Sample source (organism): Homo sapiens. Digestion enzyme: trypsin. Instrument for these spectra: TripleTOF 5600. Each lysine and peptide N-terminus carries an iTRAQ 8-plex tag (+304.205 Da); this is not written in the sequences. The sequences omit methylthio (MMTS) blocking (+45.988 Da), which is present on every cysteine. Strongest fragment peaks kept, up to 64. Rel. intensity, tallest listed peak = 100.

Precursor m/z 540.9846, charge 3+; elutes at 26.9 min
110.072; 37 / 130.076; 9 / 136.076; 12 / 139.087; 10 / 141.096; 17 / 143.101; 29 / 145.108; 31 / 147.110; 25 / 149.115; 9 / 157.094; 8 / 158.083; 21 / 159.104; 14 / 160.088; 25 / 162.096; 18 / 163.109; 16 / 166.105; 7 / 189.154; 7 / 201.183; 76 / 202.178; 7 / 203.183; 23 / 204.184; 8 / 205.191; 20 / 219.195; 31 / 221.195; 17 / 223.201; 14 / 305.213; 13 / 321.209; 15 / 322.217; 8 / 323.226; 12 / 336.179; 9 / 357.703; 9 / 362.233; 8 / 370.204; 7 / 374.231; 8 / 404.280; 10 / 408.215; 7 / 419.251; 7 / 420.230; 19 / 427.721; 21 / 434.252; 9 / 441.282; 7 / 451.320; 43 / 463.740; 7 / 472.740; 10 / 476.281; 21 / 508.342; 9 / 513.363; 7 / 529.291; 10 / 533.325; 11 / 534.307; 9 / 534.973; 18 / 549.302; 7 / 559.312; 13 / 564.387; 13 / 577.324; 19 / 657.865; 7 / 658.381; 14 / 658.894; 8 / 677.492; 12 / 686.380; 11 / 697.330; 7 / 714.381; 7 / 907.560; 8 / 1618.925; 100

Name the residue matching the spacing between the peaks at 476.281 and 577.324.
That is a gap of 101.043, so it matches threonine (T) (residue mass 101.048).

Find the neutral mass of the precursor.
Evaluating 3 × (m/z − 1.00728) gives 1619.932 Da.

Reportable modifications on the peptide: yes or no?
The answer is no.

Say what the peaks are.
451.32 = y(1), 677.49 = y(3), 907.56 = y(5), 362.23 = b(1), 476.28 = b(2), 577.32 = b(3), 714.38 = b(4), 408.22 = b(5)(2+), 472.74 = b(6)(2+), 529.29 = b(7)(2+), 559.31 = b(3)-18, 463.74 = b(6)-18(2+), 110.07 = imm(H), 305.21 = whole tag

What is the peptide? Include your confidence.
{"GNTHTEILK": "90%"}